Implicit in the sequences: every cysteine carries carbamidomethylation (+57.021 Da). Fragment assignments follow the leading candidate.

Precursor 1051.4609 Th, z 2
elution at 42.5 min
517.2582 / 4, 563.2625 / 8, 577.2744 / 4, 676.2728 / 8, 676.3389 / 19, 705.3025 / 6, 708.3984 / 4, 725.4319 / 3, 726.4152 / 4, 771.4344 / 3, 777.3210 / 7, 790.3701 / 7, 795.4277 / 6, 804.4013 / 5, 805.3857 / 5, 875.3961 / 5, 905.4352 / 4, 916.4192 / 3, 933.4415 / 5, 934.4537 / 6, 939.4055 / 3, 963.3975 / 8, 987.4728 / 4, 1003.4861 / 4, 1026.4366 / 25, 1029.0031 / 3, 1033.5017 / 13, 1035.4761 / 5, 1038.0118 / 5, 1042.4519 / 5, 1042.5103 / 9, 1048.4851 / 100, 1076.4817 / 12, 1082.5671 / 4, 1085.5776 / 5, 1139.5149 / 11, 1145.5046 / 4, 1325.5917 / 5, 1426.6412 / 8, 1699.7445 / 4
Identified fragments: y6 = 705.3025; y8 = 939.4055; y9 = 1026.4366; y10 = 1139.5149; y11 = 1325.5917; y12 = 1426.6412; y15 = 1699.7445; b7 = 676.2728; b8 = 777.3210; b9 = 963.3975; b10 = 1076.4817; b11-18 = 1145.5046; a10 = 1048.4851; precursor-18^2+ = 1042.4519
Rank 1: VTDSSGETWISSFNDEAEK [0.90]
Formula: C89H132N22O37; Error: -2.4 ppm; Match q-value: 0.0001; Measured neutral mass: 2100.907 Da; Order not shown by the fragments: V1-S4, S5-E7, S12-F13, N14-K19

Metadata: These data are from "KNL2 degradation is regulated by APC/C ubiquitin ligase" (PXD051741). This one is from Arabidopsis thaliana. Proteolysis was carried out with trypsin. The mass spectrometer was maXis.